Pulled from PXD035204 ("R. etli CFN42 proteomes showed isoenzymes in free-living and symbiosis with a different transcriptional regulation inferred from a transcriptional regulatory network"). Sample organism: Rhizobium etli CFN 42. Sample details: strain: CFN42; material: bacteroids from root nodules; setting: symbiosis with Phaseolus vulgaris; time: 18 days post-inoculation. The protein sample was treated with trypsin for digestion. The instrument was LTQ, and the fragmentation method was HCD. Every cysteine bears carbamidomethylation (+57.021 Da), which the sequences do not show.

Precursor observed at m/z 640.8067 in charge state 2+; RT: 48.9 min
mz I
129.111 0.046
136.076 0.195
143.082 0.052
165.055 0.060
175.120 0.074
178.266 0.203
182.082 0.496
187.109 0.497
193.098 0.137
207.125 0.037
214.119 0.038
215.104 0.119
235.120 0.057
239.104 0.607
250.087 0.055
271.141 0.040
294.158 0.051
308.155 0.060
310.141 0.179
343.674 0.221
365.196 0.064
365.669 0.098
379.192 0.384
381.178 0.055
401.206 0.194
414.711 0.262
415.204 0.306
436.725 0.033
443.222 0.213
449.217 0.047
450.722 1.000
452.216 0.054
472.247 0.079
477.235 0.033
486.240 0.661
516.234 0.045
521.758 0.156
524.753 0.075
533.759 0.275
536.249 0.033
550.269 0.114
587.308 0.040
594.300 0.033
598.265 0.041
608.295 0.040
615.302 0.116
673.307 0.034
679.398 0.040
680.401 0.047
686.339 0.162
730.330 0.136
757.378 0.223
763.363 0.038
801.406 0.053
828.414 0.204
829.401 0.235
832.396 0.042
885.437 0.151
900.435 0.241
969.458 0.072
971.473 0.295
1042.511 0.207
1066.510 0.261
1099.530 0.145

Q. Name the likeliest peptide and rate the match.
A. DVPHSHGVAAAGY
ID confidence: 0.99

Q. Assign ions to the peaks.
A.
- y(1)+, 182.082
- y(2)+, 239.104
- y(3)+, 310.141
- y(4)+, 381.178
- y(5)+, 452.216
- y(9)+, 832.396
- y(10)+, 969.458
- y(11)+, 1066.510
- y(11)++, 533.759
- b(2)+, 215.104
- b(4)+, 449.217
- b(5)+, 536.249
- b(6)+, 673.307
- b(7)+, 730.330
- b(7)++, 365.669
- b(8)+, 829.401
- b(8)++, 415.204
- b(9)+, 900.435
- b(9)++, 450.722
- b(10)+, 971.473
- b(10)++, 486.240
- b(11)+, 1042.511
- b(11)++, 521.758
- b(12)+, 1099.530
- b(12)++, 550.269
- y(11)-H2O++, 524.753
- b(10)-H2O++, 477.235
- a(2)+, 187.109
- a(8)+, 801.406
- int AA, 143.082
- int PH-CO, 207.125
- int AAA, 214.119
- int PH, 235.120
- int AAAG, 271.141
- int HGV, 294.158
- int HGVA, 365.196
- int PHSHG, 516.234
- int PHSHGV, 615.302
- imm(Y), 136.076

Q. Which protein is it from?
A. Hypothetical conserved protein (RHE_PD00034, Q8KKW4), residues 109 to 121.

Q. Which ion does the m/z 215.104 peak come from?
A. Peak m/z 215.104 -> b(2)+: the first 2 residues (DV), charge 1+.